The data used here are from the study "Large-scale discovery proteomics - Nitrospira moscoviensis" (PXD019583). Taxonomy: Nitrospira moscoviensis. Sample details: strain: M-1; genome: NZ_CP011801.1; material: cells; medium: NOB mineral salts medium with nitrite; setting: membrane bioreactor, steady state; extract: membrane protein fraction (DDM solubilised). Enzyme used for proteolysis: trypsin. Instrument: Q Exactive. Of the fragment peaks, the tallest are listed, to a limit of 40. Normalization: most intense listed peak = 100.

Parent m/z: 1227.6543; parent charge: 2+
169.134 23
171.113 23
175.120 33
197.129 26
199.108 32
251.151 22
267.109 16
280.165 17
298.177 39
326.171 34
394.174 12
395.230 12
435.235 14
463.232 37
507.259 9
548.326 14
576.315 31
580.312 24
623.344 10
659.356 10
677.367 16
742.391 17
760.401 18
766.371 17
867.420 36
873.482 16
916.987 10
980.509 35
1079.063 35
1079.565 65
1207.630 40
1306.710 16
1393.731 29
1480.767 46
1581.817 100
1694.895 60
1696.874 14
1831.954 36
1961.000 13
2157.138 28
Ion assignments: 175.120 [y1 +R] | 580.312 [y4 +YIE] | 766.371 [y6 +GE] | 867.420 [y7 +T] | 980.509 [y8 +I] | 1079.565 [y9 +V] | 1207.630 [y10 +Q] | 1306.710 [y11 +V] | 1393.731 [y12 +S] | 1480.767 [y13 +S] | 1581.817 [y14 +T] | 1694.895 [y15 +L] | 1831.954 [y16 +H] | 1961.000 [y17 +E] | 2157.138 [y19 +PV] | 1079.063 [y19^2+] | 199.108 [b2 +TP] | 298.177 [b3 +V] | 395.230 [b4 +P] | 623.344 [b6 +VE] | 760.401 [b7 +H] | 873.482 [b8 +L] | 280.165 [b3-H2O] | 742.391 [b7-H2O] | 171.113 [a2] | 169.134 [internal PV-CO] | 197.129 [internal PV] | 251.151 [internal HL] | 267.109 [internal EH] | 326.171 [internal PVE] | 463.232 [internal PVEH] | 576.315 [internal PVEHL] | 659.356 [internal PVPVEH] | 677.367 [internal PVEHLT]
Likeliest peptide: TPVPVEHLTSSVQVITGEYIER
Match probability: 99%
Precursor error: +5.6 ppm; Matched intensity: 93%; Bond coverage: 17 of 21; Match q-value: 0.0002; Organism: Nitrospira moscoviensis; Measured neutral mass: 2453.294 Da